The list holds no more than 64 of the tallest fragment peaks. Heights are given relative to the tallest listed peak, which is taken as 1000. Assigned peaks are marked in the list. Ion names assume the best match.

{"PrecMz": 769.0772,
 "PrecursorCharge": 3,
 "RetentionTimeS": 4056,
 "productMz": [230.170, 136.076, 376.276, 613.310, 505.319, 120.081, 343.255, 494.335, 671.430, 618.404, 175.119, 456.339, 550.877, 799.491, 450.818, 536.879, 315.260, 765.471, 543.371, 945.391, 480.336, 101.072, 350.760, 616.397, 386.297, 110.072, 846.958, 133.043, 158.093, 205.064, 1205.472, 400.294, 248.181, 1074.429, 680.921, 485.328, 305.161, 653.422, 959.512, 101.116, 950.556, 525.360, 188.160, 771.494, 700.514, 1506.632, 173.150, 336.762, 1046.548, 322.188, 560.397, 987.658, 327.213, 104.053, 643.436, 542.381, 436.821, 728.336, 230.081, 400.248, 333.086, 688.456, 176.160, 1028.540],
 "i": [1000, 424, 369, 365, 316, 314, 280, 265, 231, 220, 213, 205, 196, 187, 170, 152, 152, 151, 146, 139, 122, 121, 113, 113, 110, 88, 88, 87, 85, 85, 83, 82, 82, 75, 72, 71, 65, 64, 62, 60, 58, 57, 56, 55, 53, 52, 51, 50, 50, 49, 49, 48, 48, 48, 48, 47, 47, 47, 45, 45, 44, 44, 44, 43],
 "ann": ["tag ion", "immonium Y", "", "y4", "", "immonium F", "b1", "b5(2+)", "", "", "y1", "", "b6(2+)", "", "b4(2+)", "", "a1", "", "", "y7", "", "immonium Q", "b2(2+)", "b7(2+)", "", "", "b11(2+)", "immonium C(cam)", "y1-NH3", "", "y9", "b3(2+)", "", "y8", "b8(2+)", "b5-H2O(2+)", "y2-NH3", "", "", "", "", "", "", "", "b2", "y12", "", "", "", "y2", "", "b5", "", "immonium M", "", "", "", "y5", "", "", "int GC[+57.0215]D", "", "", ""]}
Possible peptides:
- [+229.1629]-LK[+229.1629]VTSLMEGC[+57.0215]DYQFR [confident]
Chemical formula: C96[13C]8H167N23[15N]2O29S2 | Calculated mass: 2304.2012 Da | Bond coverage: 12 of 14 | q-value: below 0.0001 | Organism: Mus musculus | Precursor neutral mass: 2304.210 Da

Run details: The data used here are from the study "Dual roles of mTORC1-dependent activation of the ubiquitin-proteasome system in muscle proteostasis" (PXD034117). The origin of the sample is Mus musculus. Conditions of this sample: material: skeletal muscle. Peptides were generated by digestion with trypsin. The instrument used was Q Exactive HF.